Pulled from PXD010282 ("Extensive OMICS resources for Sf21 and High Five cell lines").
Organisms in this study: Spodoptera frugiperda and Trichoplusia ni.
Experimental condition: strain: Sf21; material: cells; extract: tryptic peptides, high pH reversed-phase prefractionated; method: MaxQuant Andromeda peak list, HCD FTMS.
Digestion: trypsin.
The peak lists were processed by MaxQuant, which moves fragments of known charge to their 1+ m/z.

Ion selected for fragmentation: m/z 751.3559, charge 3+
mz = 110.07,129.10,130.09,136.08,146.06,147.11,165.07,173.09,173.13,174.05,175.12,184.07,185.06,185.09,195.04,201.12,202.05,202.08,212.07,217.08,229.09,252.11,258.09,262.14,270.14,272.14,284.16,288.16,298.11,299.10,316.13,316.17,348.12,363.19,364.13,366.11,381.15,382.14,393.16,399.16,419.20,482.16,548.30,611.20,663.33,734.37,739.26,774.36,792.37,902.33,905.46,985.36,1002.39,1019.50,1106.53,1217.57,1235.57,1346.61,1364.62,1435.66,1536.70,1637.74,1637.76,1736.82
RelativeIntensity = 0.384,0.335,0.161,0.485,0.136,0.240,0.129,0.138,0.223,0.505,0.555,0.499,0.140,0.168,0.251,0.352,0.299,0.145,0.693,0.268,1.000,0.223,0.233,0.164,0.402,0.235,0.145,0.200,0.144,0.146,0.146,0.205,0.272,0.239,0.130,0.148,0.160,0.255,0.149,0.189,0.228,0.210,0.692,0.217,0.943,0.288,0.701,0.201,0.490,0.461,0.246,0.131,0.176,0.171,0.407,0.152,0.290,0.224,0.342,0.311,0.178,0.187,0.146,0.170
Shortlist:
#1 NNSTVVTTAEESNLEN[Deamidated]GKTDK (confidence 99%)
Calculated monoisotopic mass: 2251.0452 Da | Mass error: +0.3 ppm | Matched intensity: 58% | From protein: Pseudouridylate synthase 1 homolog (LOC118278169, A0A9R0EQX4) | Residues: 451-471
Annotated peaks: 229.09 [b2], 663.33 [y6], 212.07 [b2-NH3], 548.30 [y5], 184.07 [int(NS-H2O)], 792.37 [y7], 1106.53 [y10], 270.14 [int(STV-H2O)], 201.12 [int(TV)], 1364.62 [y12], 129.10 [y1-H2O], 1435.66 [y13], 1235.57 [y11], 217.08 [int(ES)], 905.46 [y8], 147.11 [y1], 363.19 [y3], 1346.61 [y12-H2O], 173.13 [int(TV-CO)], 774.36 [y7-H2O], 288.16 [int(STV)], 399.16 [b4-H2O], 1536.70 [y14], 1019.50 [y9], 1736.82 [y16], 262.14 [y2], 130.09 [y1-NH3], 1217.57 [y11-H2O], 299.10 [b3-NH3], 1637.76 [y15], 316.13 [b3], 202.08 [int(NS)], 298.11 [b3-H2O], 173.09 [y3-H2O++]